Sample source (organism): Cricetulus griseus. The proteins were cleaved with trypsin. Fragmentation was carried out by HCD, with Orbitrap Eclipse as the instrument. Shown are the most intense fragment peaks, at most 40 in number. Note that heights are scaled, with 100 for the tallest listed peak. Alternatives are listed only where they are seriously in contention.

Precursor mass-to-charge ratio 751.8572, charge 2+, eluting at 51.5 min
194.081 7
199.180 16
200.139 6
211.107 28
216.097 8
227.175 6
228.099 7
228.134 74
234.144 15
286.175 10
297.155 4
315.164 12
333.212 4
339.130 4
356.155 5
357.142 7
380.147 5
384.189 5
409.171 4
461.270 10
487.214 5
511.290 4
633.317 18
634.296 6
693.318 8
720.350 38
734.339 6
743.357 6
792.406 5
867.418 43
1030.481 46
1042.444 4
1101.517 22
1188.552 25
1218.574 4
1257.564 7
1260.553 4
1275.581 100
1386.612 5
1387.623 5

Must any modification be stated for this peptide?
The answer is no.

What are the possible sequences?
VQSSAYFSGDQVSK (99%)

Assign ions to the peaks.
200.139 a2
211.107 b2-17
216.097 internal QS
228.134 b2
234.144 y2
297.155 b3-18
315.164 b3
333.212 y3
384.189 b4-18
409.171 internal SSAY
461.270 y4
633.317 y6
693.318 y13-18^2
720.350 y7
867.418 y8
1030.481 y9
1042.444 b10
1101.517 y10
1188.552 y11
1257.564 y12-18
1275.581 y12
1386.612 y13-17
1387.623 y13-17 M+1

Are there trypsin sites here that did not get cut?
The peptide contains none.

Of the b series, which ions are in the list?
b2, b3 and b10.